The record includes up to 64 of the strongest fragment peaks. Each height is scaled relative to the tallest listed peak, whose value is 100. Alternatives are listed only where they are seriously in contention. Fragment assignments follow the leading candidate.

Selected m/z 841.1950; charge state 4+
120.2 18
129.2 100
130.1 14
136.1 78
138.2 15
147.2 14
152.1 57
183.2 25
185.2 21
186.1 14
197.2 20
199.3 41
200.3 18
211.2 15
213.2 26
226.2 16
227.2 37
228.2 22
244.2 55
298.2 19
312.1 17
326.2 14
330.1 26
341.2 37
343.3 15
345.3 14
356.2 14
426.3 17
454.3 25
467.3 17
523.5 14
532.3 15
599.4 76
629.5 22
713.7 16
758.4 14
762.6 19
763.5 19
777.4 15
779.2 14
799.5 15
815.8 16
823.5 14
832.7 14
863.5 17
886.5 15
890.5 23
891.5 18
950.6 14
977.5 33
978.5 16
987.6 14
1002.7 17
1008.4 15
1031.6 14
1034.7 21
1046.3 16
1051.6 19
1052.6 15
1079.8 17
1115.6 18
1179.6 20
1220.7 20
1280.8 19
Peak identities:
- y1 +K, 147.2
- y2 +P, 244.2
- y3 +T, 345.3
- y9, 977.5
- y12 +GFV, 1280.8
- b3 +KVL, 341.2
- b4 +L, 454.3
- y1-18, 129.2
- y2-18, 226.2
- b2-17, 211.2
- b5-18, 599.4
- y8 or b8, 890.5
- imm F, 120.2
- imm Y, 136.1
- y9 iso1, 978.5
Peptide call: KVLLYTDGRPDKPYHGQIGFVSPTAEFTPK
Reliability: probable, 90%
Other candidates: n/a
Modified residues: none | Chemical formula: C156H237N39O44 | Calculated monoisotopic mass: 3360.7507 Da | Precursor mass error: +0.1 ppm | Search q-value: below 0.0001 | From protein: UPF0194 membrane protein YbhG (ybhG, Q8X7Y9) | Location: 260-289 | Taxon: Escherichia coli | Neutral mass: 3360.751 Da | Order taken from the database: K1-L3, Y5-I18, G19-V21, S22-F27

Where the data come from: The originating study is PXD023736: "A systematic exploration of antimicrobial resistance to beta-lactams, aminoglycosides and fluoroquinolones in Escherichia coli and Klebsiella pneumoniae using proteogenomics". Source species: Escherichia coli. Sample details: material: cell pellet; medium: Mueller-Hinton II broth; time: overnight culture. Proteins were proteolysed with trypsin. Fragment spectra were generated by HCD and measured on Orbitrap Fusion Lumos. The fragment scans are low resolution (about ±0.5 m/z).